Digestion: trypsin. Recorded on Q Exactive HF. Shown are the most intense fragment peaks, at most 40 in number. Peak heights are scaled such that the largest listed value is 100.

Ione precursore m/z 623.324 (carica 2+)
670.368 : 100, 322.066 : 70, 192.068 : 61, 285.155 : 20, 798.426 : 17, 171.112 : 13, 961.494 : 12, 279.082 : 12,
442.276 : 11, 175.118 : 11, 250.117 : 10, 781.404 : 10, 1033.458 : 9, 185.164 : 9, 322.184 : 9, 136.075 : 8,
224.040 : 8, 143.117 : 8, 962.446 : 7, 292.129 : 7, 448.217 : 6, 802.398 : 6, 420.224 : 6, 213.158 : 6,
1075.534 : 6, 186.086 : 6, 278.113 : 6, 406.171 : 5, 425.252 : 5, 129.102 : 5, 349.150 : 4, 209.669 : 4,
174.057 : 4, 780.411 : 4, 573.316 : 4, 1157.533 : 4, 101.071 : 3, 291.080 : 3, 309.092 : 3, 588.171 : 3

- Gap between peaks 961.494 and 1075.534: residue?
  Difference 114.040, in line with asparagine (N) (residue mass 114.043).

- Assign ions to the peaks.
  y1+ +R 175.118; y4+ +PVA 442.276; y5+ +M 573.316; y6+ +P 670.368; y7+ +Q 798.426; y8+ +Y 961.494; y9+ +N 1075.534; b2+ +VA 171.112; b3+ +N 285.155; b4+ +Y 448.217; y4-NH3+ 425.252; y7-NH3+ 781.404; a2+ 143.117; a4+ 420.224; internal AN 186.086; internal NY-CO 250.117; internal NY 278.113; internal YQ 292.129; internal ANY 349.150; internal NYQ 406.171; Imm-Q 101.071; Imm-Y 136.075

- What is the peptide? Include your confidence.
  VANYQPMPVAR
How sure: 99%

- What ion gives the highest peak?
  m/z 670.368 is due to y6+, that is, the last 6 residues (PMPVAR), charge 1+.

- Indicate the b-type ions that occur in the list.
  b2, b3 and b4.